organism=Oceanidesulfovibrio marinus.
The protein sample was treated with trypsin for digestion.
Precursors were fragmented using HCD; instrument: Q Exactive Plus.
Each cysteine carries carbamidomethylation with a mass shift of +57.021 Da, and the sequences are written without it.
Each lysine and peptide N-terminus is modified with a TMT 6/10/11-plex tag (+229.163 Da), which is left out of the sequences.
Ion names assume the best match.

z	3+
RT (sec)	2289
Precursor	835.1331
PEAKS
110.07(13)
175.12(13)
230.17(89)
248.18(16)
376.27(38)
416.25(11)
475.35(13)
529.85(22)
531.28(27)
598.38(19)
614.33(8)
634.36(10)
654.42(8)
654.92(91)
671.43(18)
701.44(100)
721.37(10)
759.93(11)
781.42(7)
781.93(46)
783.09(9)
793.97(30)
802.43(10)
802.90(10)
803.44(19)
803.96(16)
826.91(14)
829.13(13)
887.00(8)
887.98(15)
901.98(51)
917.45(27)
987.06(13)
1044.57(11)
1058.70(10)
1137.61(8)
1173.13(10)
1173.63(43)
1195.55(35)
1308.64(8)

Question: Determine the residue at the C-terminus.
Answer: K, that is, lysine.

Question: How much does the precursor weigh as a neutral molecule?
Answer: (m/z − 1.00728) × 3 = 2502.377 Da.

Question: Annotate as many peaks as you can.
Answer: [(376.27, "y1"), (475.35, "y2"), (701.44, "y4"), (1058.70, "y5"), (529.85, "y5^2"), (598.38, "y6^2"), (654.92, "y7^2"), (793.97, "y9^2"), (887.00, "y11^2"), (987.06, "y13^2"), (1044.57, "y14^2"), (416.25, "b1"), (531.28, "b2"), (802.43, "b5"), (917.45, "b6"), (1195.55, "b8"), (1308.64, "b9"), (901.98, "b11^2"), (829.13, "precursor-H2O^3"), (110.07, "H immonium"), (230.17, "cleaved tag")]

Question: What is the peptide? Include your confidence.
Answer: WDTVADYDLHKPEVK 0.99

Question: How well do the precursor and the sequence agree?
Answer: That is an error of +1.9 ppm, since the calculated m/z is 835.1315.

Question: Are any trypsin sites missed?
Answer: Count: 0.